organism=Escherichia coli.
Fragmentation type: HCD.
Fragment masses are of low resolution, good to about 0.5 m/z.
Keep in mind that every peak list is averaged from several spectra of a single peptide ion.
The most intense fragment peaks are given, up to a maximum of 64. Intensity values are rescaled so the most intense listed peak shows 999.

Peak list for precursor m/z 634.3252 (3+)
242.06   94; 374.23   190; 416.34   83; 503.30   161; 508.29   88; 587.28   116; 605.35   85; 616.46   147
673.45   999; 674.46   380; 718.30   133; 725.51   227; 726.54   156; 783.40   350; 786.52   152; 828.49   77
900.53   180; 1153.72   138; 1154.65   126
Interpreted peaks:
- 374.23: y4
- 503.30: y5 +E
- 616.46: y6 +L
- 673.45: y7 +G
- 786.52: y8 +I
- 900.53: y9 +N
- 416.34: b5
- 828.49: y16-H2O++
- 674.46: y7 iso1
Best hit: IGGSTQEAQENIGLEVAGK
Probability: 90%
Mods: none
Calculated mass: 1899.9538 Da
Organism: Escherichia coli